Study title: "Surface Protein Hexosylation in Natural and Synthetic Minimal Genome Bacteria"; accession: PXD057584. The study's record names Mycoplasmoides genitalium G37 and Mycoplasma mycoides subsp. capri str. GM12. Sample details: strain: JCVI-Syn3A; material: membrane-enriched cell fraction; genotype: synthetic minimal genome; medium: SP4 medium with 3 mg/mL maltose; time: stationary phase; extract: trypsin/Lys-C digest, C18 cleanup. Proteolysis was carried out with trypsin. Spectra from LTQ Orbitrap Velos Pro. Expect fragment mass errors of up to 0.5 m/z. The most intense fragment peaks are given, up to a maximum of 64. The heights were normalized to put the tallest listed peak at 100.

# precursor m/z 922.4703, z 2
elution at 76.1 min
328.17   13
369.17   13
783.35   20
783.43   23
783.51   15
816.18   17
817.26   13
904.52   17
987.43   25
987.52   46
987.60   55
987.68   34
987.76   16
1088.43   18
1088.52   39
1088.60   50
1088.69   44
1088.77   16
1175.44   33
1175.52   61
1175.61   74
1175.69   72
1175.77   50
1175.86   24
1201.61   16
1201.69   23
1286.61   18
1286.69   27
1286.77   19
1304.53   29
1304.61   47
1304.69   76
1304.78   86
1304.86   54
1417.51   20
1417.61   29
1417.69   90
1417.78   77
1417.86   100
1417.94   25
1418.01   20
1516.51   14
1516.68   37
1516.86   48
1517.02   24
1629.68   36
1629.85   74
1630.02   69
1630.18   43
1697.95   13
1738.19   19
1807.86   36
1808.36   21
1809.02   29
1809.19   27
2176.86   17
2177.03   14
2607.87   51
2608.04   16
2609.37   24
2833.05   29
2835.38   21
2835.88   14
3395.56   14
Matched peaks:
783.43  y6+
987.60  y8+ +GF
1088.60  y9+ +T
1175.61  y10+ +S
1304.78  y11+ +E
1417.86  y12+ +I
1516.86  y13+ +V
1629.85  y14+ +L
328.17  b3+ +VDL
1697.95  b15+
1286.69  y11-H2O+
Interpretation: VDLVIESTGFYTDKEK
Chance of being right: 99%
Modifications: none
Theoretical neutral mass: 1842.9251 Da
Error: +0.5 ppm
From protein: Glyceraldehyde-3-phosphate dehydrogenase (gap, A0AAE2EJ88)
Residues: 90-105
Precursor neutral mass: 1842.926 Da